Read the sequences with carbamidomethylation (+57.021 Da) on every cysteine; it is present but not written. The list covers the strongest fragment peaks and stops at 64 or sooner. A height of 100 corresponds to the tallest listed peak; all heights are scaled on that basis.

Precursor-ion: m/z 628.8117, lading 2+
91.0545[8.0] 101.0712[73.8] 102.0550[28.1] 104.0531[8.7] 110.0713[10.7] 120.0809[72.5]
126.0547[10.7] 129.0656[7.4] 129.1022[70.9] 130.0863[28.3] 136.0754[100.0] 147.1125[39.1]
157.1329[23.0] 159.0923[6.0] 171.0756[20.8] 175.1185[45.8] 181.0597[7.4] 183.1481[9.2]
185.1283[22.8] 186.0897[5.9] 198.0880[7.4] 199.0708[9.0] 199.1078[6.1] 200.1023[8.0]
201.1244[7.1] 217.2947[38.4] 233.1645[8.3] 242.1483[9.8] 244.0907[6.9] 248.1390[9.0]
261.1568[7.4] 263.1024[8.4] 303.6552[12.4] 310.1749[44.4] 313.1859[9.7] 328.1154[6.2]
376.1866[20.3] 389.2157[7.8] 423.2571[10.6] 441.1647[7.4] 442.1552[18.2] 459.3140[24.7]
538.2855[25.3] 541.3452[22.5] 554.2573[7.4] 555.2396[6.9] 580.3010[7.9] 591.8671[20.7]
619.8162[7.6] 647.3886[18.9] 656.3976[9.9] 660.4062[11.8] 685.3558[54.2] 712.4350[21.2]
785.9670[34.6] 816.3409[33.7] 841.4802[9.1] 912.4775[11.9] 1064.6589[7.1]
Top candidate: QSENIFDLYK
Estimated probability: 0.99
Modified residues: none
Chemical formula: C57H85N13O19
Mass error: +0.3 ppm
Intensity explained: 58%
Protein: Peptide synthetase (SMU_1345c, Q8DTJ2)
Taxon: Streptococcus mutans
Precursor neutral mass: 1255.609 Da
Order not shown by the fragments: Q1-E3, N4-I5
Matched peaks: a1 (101.0712), E immonium (102.0550), F immonium (120.0809), y1-18 (129.1022), y1-17 (130.0863), Y immonium (136.0754), y1 (147.1125), b2-18 (198.0880), b2-17 (199.0708), internal-IF-28 (233.1645), internal-EN (244.0907), internal-IF (261.1568), internal-FD (263.1024), y2 (310.1749), b3-17 (328.1154), internal-IFD (376.1866), y3 (423.2571), b4-17 (442.1552), y4 (538.2855), b5-18 (554.2573), b5-17 (555.2396), y5 (685.3558), b7-18 (816.3409), y7 (912.4775)

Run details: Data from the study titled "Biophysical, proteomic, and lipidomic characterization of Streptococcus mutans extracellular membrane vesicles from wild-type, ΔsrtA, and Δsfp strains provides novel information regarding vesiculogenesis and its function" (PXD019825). Species of origin: Streptococcus mutans serotype C. Protease for the digest: trypsin. The data come from Q Exactive HF.